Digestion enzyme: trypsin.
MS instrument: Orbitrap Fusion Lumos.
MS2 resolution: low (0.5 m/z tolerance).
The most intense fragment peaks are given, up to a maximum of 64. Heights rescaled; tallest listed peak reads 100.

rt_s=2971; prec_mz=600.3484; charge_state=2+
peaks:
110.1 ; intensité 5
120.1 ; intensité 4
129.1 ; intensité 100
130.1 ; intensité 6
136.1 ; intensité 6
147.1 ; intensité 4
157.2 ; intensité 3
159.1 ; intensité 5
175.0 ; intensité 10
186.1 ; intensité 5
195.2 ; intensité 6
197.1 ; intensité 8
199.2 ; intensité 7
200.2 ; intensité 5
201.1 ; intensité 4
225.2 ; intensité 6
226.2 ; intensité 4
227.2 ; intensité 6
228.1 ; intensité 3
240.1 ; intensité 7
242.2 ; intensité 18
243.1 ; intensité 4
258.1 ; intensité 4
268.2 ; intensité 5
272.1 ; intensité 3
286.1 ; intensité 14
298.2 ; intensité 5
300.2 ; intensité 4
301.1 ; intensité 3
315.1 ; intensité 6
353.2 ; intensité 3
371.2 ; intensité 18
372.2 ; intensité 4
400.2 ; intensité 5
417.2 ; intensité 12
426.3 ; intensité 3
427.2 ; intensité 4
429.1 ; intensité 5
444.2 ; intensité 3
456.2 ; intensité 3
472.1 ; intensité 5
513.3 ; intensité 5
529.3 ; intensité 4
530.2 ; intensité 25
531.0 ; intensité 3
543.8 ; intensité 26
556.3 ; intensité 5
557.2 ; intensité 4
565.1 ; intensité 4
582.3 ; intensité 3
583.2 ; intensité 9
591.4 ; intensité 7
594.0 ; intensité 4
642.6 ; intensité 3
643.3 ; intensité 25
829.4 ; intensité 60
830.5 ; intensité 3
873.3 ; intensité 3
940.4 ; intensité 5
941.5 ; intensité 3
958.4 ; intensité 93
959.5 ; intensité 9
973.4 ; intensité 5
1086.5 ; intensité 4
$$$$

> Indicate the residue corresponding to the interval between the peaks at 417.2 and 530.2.
Delta = 113.0; match: leucine or isoleucine (L/I) (residue mass 113.1).

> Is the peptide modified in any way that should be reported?
Negative.

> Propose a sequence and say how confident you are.
IKEWILNQR [high]

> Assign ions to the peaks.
{"imm W": 159.1, "y1": 175.0, "b2-NH3": 225.2, "b2": 242.2, "y2-NH3": 286.1, "b3-H2O": 353.2, "b3": 371.2, "b3 isotope": 372.2, "y3-NH3": 400.2, "y3": 417.2, "a4": 529.3, "y4": 530.2, "y8^2+": 543.8, "parent-H2O^2+": 591.4, "y5": 643.3, "y6": 829.4, "y6 isotope": 830.5, "y7-H2O": 940.4, "y7": 958.4, "y7 isotope": 959.5, "y8": 1086.5}

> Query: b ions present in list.
b2 and b3.

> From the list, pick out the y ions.
y1, y3, y4, y5, y6, y7 and y8.

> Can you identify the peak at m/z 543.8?
m/z 543.8 is identified as y8^2+, representing the last 8 residues (KEWILNQR), charge 2+.